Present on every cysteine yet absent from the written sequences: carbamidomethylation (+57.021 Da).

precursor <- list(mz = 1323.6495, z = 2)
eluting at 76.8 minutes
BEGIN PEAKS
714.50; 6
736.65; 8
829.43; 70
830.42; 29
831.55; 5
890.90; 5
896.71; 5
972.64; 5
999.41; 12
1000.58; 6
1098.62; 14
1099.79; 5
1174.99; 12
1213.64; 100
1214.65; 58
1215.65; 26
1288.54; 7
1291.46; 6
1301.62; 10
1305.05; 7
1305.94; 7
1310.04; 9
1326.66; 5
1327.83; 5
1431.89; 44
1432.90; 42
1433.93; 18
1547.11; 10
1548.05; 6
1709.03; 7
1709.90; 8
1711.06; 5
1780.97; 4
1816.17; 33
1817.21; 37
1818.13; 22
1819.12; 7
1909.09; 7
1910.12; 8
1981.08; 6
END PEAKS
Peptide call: [+26.0157]-EERM[+15.9949]ENGIVDLPATLAEALEEFK
Certainty: 35%
Alternative assignments: none in contention
Precursor neutral mass: 2645.284 Da
Annotated peaks:
y6	736.65
b10	1215.65
y13	1431.89
y13 isotope	1432.90
y14	1547.11
y14 isotope	1548.05
y17	1816.17
y17 isotope	1817.21

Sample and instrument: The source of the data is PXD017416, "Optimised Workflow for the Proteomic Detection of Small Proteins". The sample comes from Bacillus subtilis subsp. subtilis str. 168. Sample conditions: strain: 168 trp+; material: cells (intracellular proteins); extract: Lys-C digest; method: LTQ Orbitrap Elite, CID. MS2 fragmentation method: CID. Low-resolution MS/MS; allow 0.5 m/z on fragment masses.